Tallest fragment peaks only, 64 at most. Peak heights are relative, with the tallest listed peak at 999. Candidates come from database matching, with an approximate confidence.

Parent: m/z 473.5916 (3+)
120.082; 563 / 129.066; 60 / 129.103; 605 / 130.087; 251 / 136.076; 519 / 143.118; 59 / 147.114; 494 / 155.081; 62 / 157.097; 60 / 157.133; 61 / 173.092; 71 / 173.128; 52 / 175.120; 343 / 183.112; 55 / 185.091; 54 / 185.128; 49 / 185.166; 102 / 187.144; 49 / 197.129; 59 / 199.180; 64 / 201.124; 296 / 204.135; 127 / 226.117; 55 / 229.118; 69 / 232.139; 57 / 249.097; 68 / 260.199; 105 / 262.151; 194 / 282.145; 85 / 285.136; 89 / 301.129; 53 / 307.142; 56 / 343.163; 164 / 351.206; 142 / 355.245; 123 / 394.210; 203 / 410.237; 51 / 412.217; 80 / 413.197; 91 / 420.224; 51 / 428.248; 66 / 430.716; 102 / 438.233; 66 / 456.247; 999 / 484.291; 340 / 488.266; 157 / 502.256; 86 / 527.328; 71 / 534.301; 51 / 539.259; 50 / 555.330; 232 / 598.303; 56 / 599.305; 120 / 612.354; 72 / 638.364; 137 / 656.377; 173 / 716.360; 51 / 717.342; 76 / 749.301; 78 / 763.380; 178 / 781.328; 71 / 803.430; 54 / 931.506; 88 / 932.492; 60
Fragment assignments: [(147.114, "y1+ +K"), (204.135, "y2+ +G"), (351.206, "y3+ +F"), (488.266, "y4+ +H"), (355.245, "b3+ +RVV"), (484.291, "b4+ +E"), (555.330, "b5+ +A"), (656.377, "b6+ +T"), (931.506, "b8+ +FQ"), (129.103, "y1-H2O+"), (130.087, "y1-NH3+"), (599.305, "y5-NH3+"), (638.364, "b6-H2O+"), (413.197, "internal FQH"), (120.082, "imm F")]
Ranking:
  RVVEATFQHFGK (confidence 99%)
Molecular formula: C65H99N19O17; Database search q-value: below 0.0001; Observed mass: 1417.753 Da; Residues whose order the peaks leave open: R1-V3, F7-Q8

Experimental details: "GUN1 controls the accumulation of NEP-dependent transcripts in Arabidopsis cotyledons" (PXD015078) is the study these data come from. The sample is from Arabidopsis thaliana. Protease used: trypsin. Acquisition was done on Q Exactive.